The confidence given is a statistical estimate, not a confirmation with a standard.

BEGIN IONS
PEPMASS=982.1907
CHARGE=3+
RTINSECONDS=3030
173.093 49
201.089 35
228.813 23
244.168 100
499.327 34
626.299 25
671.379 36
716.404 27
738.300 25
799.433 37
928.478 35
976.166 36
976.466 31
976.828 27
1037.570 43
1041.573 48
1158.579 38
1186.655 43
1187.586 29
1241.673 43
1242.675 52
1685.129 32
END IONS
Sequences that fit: {"AESNGNSLVEPEHLLLSLLEQGDGVVPK": "very likely, 90%"}
Formula: C128H210N34O45; Calculated monoisotopic mass: 2943.5189 Da; Precursor error: +10.6 ppm; Bond coverage: 9 of 27; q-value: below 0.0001; Source protein: Chaperone protein ClpB (clpB, A0A8S0WGE1); Organism: Acididesulfobacillus acetoxydans; Precursor neutral mass: 2943.550 Da
Fragment assignments:
- 173.093: a2
- 201.089: b2
- 244.168: y2
- 499.327: y5
- 671.379: y7
- 799.433: y8
- 928.478: y9
- 976.166: prec-H2O+++
- 1041.573: y10
- 1186.655: y22++
- 1241.673: y12
- 1242.675: y12 isotope

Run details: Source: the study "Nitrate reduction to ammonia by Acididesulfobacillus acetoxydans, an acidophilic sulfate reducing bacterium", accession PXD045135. Organism(s): Acididesulfobacillus acetoxydans. Recorded for this sample: strain: DSM 29876; material: cells; medium: anoxic basal medium with glycerol and yeast extract; time: mid-exponential phase; treatment: nitrate as electron acceptor (20 mM nitrate). Cleaved with trypsin. The measurements used Orbitrap Exploris 480 as the mass spectrometer and HCD for fragmentation.